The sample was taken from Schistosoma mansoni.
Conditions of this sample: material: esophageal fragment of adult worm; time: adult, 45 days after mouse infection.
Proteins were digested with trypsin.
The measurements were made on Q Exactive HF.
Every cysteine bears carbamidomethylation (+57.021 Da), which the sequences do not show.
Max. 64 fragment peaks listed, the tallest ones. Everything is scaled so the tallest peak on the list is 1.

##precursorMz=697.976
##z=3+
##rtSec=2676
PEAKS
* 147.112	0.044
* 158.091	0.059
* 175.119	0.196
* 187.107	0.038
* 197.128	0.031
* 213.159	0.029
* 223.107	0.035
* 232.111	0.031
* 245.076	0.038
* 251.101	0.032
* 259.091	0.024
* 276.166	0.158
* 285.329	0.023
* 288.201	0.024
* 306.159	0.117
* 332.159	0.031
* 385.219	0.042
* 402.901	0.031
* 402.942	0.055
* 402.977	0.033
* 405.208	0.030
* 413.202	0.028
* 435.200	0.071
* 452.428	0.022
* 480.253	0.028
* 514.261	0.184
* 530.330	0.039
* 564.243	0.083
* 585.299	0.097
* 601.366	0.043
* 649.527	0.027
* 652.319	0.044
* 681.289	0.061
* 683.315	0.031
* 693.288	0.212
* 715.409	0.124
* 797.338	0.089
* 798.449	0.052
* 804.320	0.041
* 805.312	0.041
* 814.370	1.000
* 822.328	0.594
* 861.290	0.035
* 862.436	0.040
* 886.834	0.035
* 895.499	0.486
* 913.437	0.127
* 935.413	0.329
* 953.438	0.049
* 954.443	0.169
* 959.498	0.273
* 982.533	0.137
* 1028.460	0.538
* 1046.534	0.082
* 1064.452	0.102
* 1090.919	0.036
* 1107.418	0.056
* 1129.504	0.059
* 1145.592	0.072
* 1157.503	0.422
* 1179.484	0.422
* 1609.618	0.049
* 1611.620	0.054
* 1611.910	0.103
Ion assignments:
- y1-17, 158.091
- y1, 175.119
- internal-DE, 245.076
- internal-EE, 259.091
- y2, 306.159
- b3, 385.219
- y3, 435.200
- b4, 514.261
- y4, 564.243
- b5, 585.299
- y5, 693.288
- b7-17, 797.338
- y6-18, 804.320
- b7, 814.370
- y6, 822.328
- b8, 913.437
- y7, 935.413
- b9, 1028.460
- y8, 1064.452
- a10, 1129.504
- b10, 1157.503
- y9, 1179.484
Peptide matches:
* REVEANDVDEIEEEEMR [very strong]
PTMs: none | Chemical formula: C83H134N24O37S | Theoretical neutral mass: 2090.9062 Da | Explained intensity: 63% | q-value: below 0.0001 | Organism: Schistosoma mansoni | Order not fixed by the main ion series: R1-V3, N6-D7
Probable co-eluting peptide: VSYSPM[+15.9949]NAELLR, 2+, precursor 698.35. Ions: b2 187.107, y2 288.201, y4 530.330, y5 601.366, b6 681.289, y6 715.409, y8 959.498, y9 1046.534